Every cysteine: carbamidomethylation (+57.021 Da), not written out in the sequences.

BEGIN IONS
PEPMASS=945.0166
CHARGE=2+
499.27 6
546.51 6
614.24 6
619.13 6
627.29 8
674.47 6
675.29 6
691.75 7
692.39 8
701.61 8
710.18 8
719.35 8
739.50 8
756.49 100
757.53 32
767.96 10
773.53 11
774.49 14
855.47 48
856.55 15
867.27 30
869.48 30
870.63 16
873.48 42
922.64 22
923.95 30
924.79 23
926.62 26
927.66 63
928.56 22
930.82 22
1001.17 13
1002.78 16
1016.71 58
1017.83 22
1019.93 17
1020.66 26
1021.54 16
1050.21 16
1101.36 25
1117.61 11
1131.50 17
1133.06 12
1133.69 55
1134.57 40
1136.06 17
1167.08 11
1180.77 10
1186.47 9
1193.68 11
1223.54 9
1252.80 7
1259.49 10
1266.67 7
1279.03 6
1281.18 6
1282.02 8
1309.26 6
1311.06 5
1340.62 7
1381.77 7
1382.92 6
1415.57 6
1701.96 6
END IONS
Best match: [Carbamyl]-LGFFTTYFLPLANTLK, 90%
Theoretical neutral mass: 1888.0135 Da; Share of listed intensity explained: 50%; Backbone bonds with an ion: 6 of 15; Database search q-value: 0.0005; Taxon: Homo sapiens
What each peak is:
546.51 → y5
691.75 → y12²⁺
692.39 → b6-H2O
739.50 → y7-NH3
756.49 → y7
757.53 → y7 isotope
855.47 → b7-H2O
856.55 → b7-H2O isotope
867.27 → y15²⁺
869.48 → y8
870.63 → y8 isotope
873.48 → b7
1016.71 → y9
1017.83 → y9 isotope
1020.66 → b8
1021.54 → b8 isotope
1133.69 → b9
1134.57 → b9 isotope
1381.77 → y12
1382.92 → y12 isotope

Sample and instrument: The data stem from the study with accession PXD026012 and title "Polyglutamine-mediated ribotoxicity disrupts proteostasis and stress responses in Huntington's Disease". Species in the dataset: Homo sapiens and Mus musculus. The study asks how polyglutamine-expanded huntingtin disrupts translation, leading to ribosome pausing, collisions and eIF5A depletion in Huntington's disease models. Proteomics was done on isolated polysomes, including RNase-digested polysomes, and on detergent-resistant aggregate fractions from HD mouse brain and cultured cells. The sample: method: CID, ion trap MS/MS peak list (MaxQuant). Digested with trypsin. MS2 resolution: low (0.5 m/z tolerance).